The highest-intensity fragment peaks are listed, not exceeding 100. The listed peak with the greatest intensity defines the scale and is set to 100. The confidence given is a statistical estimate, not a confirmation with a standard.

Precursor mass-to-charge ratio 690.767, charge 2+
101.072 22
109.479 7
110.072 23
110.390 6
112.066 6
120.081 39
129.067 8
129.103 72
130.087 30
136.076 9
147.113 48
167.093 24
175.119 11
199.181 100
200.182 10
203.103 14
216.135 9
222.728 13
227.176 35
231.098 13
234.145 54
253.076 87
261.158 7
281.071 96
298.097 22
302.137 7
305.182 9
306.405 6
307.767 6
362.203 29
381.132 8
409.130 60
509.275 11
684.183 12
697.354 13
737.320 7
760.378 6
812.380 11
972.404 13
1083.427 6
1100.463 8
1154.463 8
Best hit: C[Pyro-carbamidomethyl]HQC[Carbamidomethyl]DTSFGASK, probability 0.75
Neutral mass: 1379.519 Da
Fragment assignments: 101.07: imm(Q) | 110.07: imm(H) | 120.08: imm(F) | 129.07: internal GA | 129.10: y1-H2O+ | 130.09: y1-NH3+ | 147.11: y1+ | 216.14: y2-H2O+ | 234.15: y2+ | 253.08: a2+ | 281.07: b2+ | 305.18: y3+ | 362.20: y4+ | 381.13: a3+ | 409.13: b3+ | 509.28: y5+ | 684.18: b5+ | 697.35: y7+ | 812.38: y8+ | 972.40: y9+ | 1100.46: y10+

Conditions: organism=Sordaria macrospora. Sample conditions: material: mycelium, biotin affinity-enriched proteins; medium: Biomalt maize medium. The peptides result from digestion with trypsin. For these measurements the instrument was Q Exactive HF. Fragments with a clear isotope pattern were recalculated as singly charged ions.